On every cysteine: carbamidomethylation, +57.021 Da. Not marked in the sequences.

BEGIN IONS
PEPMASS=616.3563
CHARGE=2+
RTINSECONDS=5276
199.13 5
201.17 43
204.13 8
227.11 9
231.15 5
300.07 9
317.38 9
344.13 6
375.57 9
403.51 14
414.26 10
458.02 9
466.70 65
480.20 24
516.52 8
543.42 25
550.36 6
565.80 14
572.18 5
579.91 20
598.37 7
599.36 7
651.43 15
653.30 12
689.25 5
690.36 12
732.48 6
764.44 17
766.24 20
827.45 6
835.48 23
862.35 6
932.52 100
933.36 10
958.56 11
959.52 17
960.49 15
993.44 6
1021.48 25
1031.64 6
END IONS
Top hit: SLVPALTEFVR
ID confidence: 99%
Monoisotopic mass: 1230.6972 Da | Cleavages seen: 7 of 10 | Protein match: Protein CutA (Cuta, Q9CQ89) | Protein positions: 126-136 | Specificity: one end was not made by the enzyme
Fragment annotation: y4 (550.36); y5 (651.43); y6 (764.44); y7 (835.48); y8 (932.52); y8(2+) (466.70); y9 (1031.64); y9(2+) (516.52); b2 (201.17); b3 (300.07); b9 (958.56); y5-18(2+) (317.38); y8-18(2+) (458.02); y8 iso1 (933.36)

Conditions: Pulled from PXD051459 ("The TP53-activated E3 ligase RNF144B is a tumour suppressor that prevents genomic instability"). The specimen is from Mus musculus. The sample: material: oncogene-expressing (E1A, HRas G12V) mouse embryonic fibroblasts; genotype: control shRNA (Renilla); medium: DMEM with 10% FBS. Proteolysis was carried out with trypsin. Instrument: Orbitrap Eclipse; fragmentation: HCD. The fragment scans are low resolution (about ±0.5 m/z).